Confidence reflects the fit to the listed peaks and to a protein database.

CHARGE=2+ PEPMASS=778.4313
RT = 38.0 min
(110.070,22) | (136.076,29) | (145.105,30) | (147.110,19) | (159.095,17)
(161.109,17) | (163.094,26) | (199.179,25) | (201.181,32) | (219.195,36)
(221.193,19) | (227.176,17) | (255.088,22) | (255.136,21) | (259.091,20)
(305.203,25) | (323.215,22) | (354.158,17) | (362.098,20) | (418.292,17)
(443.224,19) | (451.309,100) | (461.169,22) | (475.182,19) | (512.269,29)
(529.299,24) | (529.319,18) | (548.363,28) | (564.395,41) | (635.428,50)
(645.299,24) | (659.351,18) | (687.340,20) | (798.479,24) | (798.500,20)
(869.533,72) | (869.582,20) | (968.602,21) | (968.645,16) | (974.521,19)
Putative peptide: LIDDMVAYALK(+304.21) [very strong]
Precursor mass error: -9.9 ppm
Intensity explained: 43%
Bonds covered: 7 of 10
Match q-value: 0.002
Precursor neutral mass: 1554.848 Da
Order not shown by the fragments: D3-M5
Fragment assignments:
(110.070,22) (n/a) | (136.076,29) (immonium Y) | (145.105,30) (n/a) | (147.110,19) (n/a) | (159.095,17) (n/a)
(161.109,17) (n/a) | (163.094,26) (n/a) | (199.179,25) (a2) | (201.181,32) (n/a) | (219.195,36) (n/a)
(221.193,19) (n/a) | (227.176,17) (b2) | (255.088,22) (n/a) | (255.136,21) (n/a) | (259.091,20) (n/a)
(305.203,25) (n/a) | (323.215,22) (n/a) | (354.158,17) (n/a) | (362.098,20) (internal-DDM) | (418.292,17) (n/a)
(443.224,19) (n/a) | (451.309,100) (y1) | (461.169,22) (internal-DDMV) | (475.182,19) (internal-IDDM) | (512.269,29) (n/a)
(529.299,24) (n/a) | (529.319,18) (n/a) | (548.363,28) (n/a) | (564.395,41) (y2) | (635.428,50) (y3)
(645.299,24) (n/a) | (659.351,18) (n/a) | (687.340,20) (b6) | (798.479,24) (n/a) | (798.500,20) (y4)
(869.533,72) (y5) | (869.582,20) (n/a) | (968.602,21) (y6) | (968.645,16) (n/a) | (974.521,19) (n/a)

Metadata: The origin of the sample is Arachis hypogaea. Sample conditions: run type: fraction series; material: shell; extract: high-pH reversed-phase peptide fraction; itraq channels: mixed treatment conditions. The peptides come from proteins digested with trypsin. Data acquired on TripleTOF 5600.